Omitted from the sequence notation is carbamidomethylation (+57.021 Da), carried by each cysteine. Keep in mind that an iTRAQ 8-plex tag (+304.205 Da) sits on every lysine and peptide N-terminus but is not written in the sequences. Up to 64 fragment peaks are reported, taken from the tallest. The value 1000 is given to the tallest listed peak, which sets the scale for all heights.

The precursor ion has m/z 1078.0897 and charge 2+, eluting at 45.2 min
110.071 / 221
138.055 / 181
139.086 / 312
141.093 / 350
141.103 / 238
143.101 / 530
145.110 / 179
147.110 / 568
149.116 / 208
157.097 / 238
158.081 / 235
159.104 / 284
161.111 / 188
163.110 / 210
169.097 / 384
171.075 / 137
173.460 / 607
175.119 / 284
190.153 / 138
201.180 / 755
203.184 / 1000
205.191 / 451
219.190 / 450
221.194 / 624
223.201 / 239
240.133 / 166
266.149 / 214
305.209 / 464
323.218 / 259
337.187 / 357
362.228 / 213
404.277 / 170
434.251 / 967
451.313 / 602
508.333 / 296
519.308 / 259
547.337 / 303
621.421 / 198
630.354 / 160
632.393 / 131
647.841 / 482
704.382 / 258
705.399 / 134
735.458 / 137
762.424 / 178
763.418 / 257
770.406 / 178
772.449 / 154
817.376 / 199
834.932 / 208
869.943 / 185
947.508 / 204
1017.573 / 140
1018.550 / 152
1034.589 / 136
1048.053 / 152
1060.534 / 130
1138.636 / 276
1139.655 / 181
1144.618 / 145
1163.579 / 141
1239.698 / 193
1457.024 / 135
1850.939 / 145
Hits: {"ELTGGGQESSGLNLGK": 0.99}
Modifications: only the fixed ones
Molecular formula: C77[13C]14H155N25[15N]2O32
Bond coverage: 10 of 15
Source protein: Myozenin-1 (MYOZ1, Q4PS85)
Position in protein: 21-36
Taxon: Sus scrofa
Observed mass: 2154.165 Da
Interpreted peaks:
110.071 / 221 "unknown"
138.055 / 181 "unknown"
139.086 / 312 "unknown"
141.093 / 350 "unknown"
141.103 / 238 "unknown"
143.101 / 530 "unknown"
145.110 / 179 "unknown"
147.110 / 568 "unknown"
149.116 / 208 "unknown"
157.097 / 238 "unknown"
158.081 / 235 "unknown"
159.104 / 284 "unknown"
161.111 / 188 "unknown"
163.110 / 210 "unknown"
169.097 / 384 "unknown"
171.075 / 137 "unknown"
173.460 / 607 "unknown"
175.119 / 284 "unknown"
190.153 / 138 "unknown"
201.180 / 755 "unknown"
203.184 / 1000 "unknown"
205.191 / 451 "unknown"
219.190 / 450 "unknown"
221.194 / 624 "unknown"
223.201 / 239 "unknown"
240.133 / 166 "unknown"
266.149 / 214 "unknown"
305.209 / 464 "cleaved tag"
323.218 / 259 "unknown"
337.187 / 357 "unknown"
362.228 / 213 "unknown"
404.277 / 170 "unknown"
434.251 / 967 "b1"
451.313 / 602 "y1"
508.333 / 296 "y2"
519.308 / 259 "unknown"
547.337 / 303 "b2"
621.421 / 198 "y3"
630.354 / 160 "unknown"
632.393 / 131 "unknown"
647.841 / 482 "unknown"
704.382 / 258 "unknown"
705.399 / 134 "b4"
735.458 / 137 "y4"
762.424 / 178 "b5"
763.418 / 257 "unknown"
770.406 / 178 "unknown"
772.449 / 154 "unknown"
817.376 / 199 "unknown"
834.932 / 208 "unknown"
869.943 / 185 "unknown"
947.508 / 204 "b7"
1017.573 / 140 "unknown"
1018.550 / 152 "unknown"
1034.589 / 136 "unknown"
1048.053 / 152 "unknown"
1060.534 / 130 "unknown"
1138.636 / 276 "unknown"
1139.655 / 181 "unknown"
1144.618 / 145 "unknown"
1163.579 / 141 "b9"
1239.698 / 193 "unknown"
1457.024 / 135 "unknown"
1850.939 / 145 "unknown"

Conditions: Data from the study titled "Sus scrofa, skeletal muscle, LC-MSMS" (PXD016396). The sample was taken from Sus scrofa domesticus. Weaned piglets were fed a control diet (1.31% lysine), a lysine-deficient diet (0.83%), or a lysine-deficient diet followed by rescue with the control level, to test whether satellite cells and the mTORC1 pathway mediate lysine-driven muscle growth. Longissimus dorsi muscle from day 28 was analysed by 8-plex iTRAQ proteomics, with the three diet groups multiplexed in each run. Conditions of this sample: run type: fraction series; strain: Duroc x Landrace x Large White crossbred; material: longissimus dorsi skeletal muscle; multiplexed diets: control (1.31% lysine), lysine deficiency (0.83% lysine), lysine rescue, pooled reference; fraction: 12. Enzyme used for proteolysis: trypsin. Instrument and fragmentation method: Orbitrap Fusion, HCD.